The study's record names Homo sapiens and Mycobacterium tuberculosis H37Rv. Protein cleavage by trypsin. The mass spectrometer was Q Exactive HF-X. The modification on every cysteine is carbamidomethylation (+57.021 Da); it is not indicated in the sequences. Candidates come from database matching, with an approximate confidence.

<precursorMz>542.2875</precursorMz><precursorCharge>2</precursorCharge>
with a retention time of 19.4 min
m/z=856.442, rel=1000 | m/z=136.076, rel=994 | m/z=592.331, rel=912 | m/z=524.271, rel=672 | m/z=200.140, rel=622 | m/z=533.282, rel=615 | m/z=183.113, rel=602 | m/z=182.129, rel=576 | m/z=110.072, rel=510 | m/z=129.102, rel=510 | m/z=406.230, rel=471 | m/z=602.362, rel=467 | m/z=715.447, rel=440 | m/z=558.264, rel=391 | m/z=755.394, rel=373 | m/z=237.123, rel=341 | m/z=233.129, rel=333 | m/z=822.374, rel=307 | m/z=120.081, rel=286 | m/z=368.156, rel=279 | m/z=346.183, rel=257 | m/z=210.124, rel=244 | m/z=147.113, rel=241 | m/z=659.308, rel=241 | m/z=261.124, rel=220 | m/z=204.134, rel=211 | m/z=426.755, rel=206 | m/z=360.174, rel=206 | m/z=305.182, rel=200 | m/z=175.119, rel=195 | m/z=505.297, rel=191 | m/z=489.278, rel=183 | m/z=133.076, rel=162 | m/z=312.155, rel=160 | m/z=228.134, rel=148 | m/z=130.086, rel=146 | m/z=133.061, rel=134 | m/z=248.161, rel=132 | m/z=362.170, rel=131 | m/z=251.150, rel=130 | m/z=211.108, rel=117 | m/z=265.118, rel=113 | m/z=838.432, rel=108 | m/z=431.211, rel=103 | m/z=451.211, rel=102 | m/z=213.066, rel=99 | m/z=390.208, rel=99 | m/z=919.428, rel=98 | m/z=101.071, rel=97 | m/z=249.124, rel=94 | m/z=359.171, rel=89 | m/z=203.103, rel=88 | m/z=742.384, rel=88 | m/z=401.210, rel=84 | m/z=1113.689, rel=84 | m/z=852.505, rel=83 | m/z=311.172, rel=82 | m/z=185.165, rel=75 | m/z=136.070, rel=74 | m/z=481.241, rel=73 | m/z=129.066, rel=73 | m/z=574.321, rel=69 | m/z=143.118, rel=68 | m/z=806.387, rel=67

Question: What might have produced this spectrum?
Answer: QVTYSVTGTK
Est. probability: 99%
Next best: nothing close

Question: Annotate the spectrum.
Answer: 856.442 [y8], 136.076 [imm Y], 592.331 [y6], 200.140 [a2], 533.282 [parent-18^2+], 129.102 [y1-18], 406.230 [y4], 755.394 [y7], 237.123 [internal TY-28], 210.124 [b2-18], 147.113 [y1], 305.182 [y3], 505.297 [y5], 312.155 [b3-17], 228.134 [b2], 130.086 [y1-17], 248.161 [y2], 211.108 [b2-17], 265.118 [internal TY], 838.432 [y8-18], 101.071 [a1], 311.172 [b3-18], 574.321 [y6-18]

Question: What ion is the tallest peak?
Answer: The peak at m/z 856.442 is y8: the last 8 residues (TYSVTGTK), charge 1+.